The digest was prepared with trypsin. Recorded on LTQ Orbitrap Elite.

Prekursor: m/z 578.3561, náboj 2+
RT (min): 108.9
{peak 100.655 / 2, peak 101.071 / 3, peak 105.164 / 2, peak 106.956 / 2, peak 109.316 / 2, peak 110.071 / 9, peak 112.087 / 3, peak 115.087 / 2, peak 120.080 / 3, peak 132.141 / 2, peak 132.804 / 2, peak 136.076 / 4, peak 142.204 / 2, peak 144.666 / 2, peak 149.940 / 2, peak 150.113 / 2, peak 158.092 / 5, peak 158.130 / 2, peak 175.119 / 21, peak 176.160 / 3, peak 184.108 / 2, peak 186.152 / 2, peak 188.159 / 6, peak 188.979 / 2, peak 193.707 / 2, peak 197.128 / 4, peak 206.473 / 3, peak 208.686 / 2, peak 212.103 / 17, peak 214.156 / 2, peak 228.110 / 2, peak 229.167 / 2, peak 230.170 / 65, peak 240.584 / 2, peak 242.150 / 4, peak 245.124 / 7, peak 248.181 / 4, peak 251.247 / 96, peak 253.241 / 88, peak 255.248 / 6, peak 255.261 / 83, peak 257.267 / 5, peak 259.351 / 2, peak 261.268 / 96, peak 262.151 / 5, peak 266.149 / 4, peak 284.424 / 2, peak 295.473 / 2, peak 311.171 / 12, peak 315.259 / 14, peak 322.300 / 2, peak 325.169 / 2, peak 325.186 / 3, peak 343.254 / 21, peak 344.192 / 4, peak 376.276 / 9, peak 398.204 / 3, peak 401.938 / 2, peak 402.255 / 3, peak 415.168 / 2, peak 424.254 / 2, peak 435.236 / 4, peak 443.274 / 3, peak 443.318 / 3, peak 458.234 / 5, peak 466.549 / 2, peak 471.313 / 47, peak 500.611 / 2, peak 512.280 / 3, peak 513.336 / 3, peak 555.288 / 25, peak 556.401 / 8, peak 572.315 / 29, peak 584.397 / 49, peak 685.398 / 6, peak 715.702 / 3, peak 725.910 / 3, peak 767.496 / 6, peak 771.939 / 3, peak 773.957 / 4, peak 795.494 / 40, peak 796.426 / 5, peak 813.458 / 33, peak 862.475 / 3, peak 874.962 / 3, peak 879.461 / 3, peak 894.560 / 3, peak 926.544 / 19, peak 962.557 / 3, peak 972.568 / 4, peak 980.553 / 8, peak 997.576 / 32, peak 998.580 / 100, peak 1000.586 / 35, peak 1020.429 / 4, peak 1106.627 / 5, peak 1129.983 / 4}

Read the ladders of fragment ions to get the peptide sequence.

Given a precursor m/z of 578.3561 and a charge of 2+, the neutral mass equals 1154.698 Da.

y series, read from the C-terminus, beginning at water plus a proton (19.018):
y1 175.119: +156.101 = R
y2 262.151: +87.032 = S
y ion 572.315: +310.164 = a stretch that the mass alone does not identify
y ion 685.398: +113.083 = L/I
y ion 813.458: +128.060 = Q
End of the y ladder to MH+: 342.25 = L/I with the terminal +229.16

Reading from the N-terminal end, the b series starts at a proton (1.007):
b1 343.254: +342.247 = L/I with the terminal +229.16
b2 471.313: +128.059 = Q
b3 584.397: +113.084 = L/I
b5 795.494: +211.097 = maybe N + P; order not shown
b6 894.560: +99.066 = V
Remainder from the last b ion to MH+ minus water: 243.13 = maybe R + S; order not shown

So far the sequence reads (tmt)-LQL(211.097 Da)VSR, with masses in place of the unread parts. Read L as L or I.

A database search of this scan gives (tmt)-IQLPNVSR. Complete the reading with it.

Gap 211.097 -> PN (211.096)
The peptide's calculated mass is 1154.697 Da.

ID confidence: 0.99
Labelled peaks:
175.119	y1
262.151	y2
572.315	y5
685.398	y6
813.458	y7
343.254	b1
471.313	b2
584.397	b3
795.494	b5
894.560	b6
158.092	y1-NH3
245.124	y2-NH3
344.192	y3-NH3
458.234	y4-NH3
555.288	y5-NH3
796.426	y7-NH3
315.259	a1
443.318	a2
556.401	a3
767.496	a5
311.171	internal PNV
325.186	internal LPN
398.204	internal PNVS
424.254	internal LPNV
101.071	immonium Q
112.087	immonium R-NH3
230.170	cleaved tag